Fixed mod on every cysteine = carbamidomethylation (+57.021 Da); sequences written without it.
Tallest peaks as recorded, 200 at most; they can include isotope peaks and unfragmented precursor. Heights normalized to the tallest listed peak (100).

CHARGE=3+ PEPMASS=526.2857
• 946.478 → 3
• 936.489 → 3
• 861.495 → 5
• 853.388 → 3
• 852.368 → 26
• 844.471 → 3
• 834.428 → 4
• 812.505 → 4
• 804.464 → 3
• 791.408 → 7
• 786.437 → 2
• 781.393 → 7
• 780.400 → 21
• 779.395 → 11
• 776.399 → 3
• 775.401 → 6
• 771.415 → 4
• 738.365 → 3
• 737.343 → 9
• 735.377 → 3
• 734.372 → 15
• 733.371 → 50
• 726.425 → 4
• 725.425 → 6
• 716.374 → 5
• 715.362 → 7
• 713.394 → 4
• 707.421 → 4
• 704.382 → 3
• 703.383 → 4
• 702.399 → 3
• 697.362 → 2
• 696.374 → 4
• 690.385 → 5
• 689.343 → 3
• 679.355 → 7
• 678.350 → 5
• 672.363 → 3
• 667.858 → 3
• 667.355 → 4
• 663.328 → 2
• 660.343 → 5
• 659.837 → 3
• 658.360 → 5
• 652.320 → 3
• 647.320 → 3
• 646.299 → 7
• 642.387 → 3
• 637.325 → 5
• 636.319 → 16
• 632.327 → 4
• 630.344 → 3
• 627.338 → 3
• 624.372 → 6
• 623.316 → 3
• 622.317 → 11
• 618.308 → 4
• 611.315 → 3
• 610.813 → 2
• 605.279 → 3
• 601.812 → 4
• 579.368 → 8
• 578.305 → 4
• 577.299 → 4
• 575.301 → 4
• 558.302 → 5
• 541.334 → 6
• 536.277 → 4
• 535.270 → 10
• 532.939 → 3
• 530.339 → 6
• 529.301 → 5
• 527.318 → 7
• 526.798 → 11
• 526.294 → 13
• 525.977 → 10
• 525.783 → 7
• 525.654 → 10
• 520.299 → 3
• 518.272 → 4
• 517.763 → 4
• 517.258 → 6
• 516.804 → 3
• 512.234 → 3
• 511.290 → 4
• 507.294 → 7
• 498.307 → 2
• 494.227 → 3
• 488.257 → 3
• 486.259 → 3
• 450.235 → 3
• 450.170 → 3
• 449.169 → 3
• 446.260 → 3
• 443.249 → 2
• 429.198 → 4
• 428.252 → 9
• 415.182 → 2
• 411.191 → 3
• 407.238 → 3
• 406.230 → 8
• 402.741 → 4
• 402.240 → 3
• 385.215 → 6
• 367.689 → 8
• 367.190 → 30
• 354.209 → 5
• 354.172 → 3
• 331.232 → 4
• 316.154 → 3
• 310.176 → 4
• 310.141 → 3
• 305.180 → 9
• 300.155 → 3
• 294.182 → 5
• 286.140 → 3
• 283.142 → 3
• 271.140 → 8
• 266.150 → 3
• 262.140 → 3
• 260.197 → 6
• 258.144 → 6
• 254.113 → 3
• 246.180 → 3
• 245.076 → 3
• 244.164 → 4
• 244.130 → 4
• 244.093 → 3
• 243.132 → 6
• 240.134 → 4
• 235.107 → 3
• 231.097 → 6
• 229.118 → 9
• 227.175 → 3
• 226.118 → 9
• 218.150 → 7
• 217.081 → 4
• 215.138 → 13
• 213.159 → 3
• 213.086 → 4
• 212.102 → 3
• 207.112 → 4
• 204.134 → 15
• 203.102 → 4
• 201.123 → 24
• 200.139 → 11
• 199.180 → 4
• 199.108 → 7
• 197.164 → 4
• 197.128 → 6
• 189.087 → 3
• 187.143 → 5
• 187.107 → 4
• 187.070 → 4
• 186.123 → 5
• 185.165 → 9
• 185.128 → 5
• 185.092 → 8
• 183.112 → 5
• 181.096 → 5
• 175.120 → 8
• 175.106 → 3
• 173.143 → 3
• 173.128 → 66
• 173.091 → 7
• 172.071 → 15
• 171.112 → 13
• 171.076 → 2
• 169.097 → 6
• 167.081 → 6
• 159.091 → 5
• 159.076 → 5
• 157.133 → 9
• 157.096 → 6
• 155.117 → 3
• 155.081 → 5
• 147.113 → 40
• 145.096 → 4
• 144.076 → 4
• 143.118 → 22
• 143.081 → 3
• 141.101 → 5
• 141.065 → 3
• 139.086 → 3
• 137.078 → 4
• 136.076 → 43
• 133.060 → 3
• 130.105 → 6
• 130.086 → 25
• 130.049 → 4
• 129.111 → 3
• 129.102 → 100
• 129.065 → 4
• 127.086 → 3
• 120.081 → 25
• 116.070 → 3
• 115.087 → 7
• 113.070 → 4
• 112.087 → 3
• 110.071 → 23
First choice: AKIDITTTPTETTGK - confident, 99%
Modifications: none
Molecular formula: C67H117N17O26
Error: -0.2 ppm
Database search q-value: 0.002
Measured neutral mass: 1575.835 Da
Order not fixed by the main ion series: A1-K2, I3-D4
Annotation: 129.102: y1-H2O, 130.086: y1-NH3, 147.113: y1, 183.112: b2-NH3, 186.123: y2-H2O, 187.107: y2-NH3, 200.139: b2, 204.134: y2, 300.155: internal-TTP, 305.180: y3, 367.190: y7++, 367.689: y7++ iso1, 406.230: y4, 428.252: b4, 429.198: internal-TPTE, 443.249: internal-IDIT, 517.258: y5-H2O, 535.270: y5, 536.277: y5 iso1, 541.334: b5, 575.301: y11++, 618.308: y6-H2O, 624.372: b6-H2O, 636.319: y6, 637.325: y6 iso1, 642.387: b6, 678.350: b13-H2O++, 715.362: y7-H2O, 725.425: b7-H2O, 726.425: b7-H2O iso1, 733.371: y7, 734.372: y7 iso1, 735.377: y7 iso2, 844.471: b8

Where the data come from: Recorded for this sample: organism: Homo sapiens; material: dental calculus (archaeological). Digested with trypsin. Instrument used: Q Exactive Plus. Fragmentation used: HCD.